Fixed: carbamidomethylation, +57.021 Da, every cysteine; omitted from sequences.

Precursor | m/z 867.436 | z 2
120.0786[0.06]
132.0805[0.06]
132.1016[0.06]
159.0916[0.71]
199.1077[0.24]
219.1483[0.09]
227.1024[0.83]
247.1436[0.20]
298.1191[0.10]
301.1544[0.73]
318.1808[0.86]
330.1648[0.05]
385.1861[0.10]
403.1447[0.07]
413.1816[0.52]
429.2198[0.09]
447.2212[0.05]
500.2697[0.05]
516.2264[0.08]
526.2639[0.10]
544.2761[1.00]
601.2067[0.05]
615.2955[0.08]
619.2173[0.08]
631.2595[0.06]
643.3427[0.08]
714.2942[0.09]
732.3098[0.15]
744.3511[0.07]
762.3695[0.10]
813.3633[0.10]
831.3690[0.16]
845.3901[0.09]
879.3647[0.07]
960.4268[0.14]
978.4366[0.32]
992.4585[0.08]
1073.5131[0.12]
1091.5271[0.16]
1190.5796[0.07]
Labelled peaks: 132.1016 y(1), 318.1808 y(2), 447.2212 y(3), 544.2761 y(4), 643.3427 y(5), 247.1436 b(2), 762.3695 b(7), 978.4366 b(9), 1091.5271 b(10), 1190.5796 b(11), 526.2639 y(4)-H2O, 744.3511 b(7)-H2O, 845.3901 b(8)-H2O, 960.4268 b(9)-H2O, 1073.5131 b(10)-H2O, 219.1483 a(2), 199.1077 int. PE-CO, 227.1024 int. PE, 330.1648 int. ITD, 403.1447 int. TDDA, 413.1816 int. PEW, 120.0786 immonium F, 159.0916 immonium W
Sequence: VFITDDATDLVPEWL
ID confidence: 99%
Modified residues: none | Molecular formula: C81H120N16O26 | Theoretical neutral mass: 1732.8560 Da | Share of listed intensity explained: 74% | Bond coverage: 8 of 14 | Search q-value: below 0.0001 | Neutral mass: 1732.857 Da | Peptide ends: one end was not made by the enzyme

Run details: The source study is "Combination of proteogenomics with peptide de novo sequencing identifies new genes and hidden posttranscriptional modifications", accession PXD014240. The sample was prepared from Sordaria macrospora. Cleavage enzyme: trypsin.